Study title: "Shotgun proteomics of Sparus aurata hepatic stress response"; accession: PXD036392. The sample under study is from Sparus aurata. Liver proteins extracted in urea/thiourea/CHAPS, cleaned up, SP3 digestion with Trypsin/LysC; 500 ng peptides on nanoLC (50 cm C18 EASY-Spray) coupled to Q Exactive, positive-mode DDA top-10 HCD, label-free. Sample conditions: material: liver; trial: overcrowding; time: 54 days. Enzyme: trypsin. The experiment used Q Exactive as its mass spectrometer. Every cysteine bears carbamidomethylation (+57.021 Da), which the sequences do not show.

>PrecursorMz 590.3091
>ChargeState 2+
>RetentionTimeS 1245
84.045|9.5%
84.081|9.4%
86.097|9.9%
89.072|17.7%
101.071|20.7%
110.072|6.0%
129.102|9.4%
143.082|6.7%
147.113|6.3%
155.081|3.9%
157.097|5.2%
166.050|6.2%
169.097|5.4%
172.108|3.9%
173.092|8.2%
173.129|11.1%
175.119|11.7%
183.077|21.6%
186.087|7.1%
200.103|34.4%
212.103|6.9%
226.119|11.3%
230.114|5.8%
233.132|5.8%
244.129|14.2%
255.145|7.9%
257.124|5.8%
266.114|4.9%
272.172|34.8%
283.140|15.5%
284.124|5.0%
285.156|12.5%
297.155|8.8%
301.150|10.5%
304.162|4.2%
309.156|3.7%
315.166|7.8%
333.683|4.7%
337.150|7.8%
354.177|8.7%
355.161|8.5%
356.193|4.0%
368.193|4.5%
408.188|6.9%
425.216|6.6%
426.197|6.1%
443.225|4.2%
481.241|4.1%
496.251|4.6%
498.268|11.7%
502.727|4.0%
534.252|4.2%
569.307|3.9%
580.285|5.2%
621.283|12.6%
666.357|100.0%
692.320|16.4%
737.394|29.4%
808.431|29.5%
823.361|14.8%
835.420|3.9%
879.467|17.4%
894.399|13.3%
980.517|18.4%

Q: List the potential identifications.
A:
1. AQTAAAPAPEPR (prob. 0.99)

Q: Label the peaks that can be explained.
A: E-18 immonium at 84.045, Q immonium at 101.071, int(AA) at 143.082, int(TA-18) at 155.081, int(AP) at 169.097, a2 at 172.108, int(TA) at 173.092, y1 at 175.119, b2-17 at 183.077, b2 at 200.103, int(QT-18) at 212.103, int(TAA-18) at 226.119, int(QT) at 230.114, int(TAA) at 244.129, y2-17 at 255.145, y2 at 272.172, b3-18 at 283.140, b3-17 at 284.124, b3 at 301.150, int(TAAA) at 315.166, y6^2 at 333.683, b4-18 at 354.177, b4-17 at 355.161, b5-18 at 425.216, b5-17 at 426.197, b5 at 443.225, y4-17 at 481.241, b6-18 at 496.251, y4 at 498.268, y5 at 569.307, y6 at 666.357, y7 at 737.394, y8 at 808.431, y9 at 879.467, y10 at 980.517

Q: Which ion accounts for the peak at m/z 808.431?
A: m/z 808.431: y8, the last 8 residues (AAPAPEPR), charge 1+.

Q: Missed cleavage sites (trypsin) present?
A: No, none.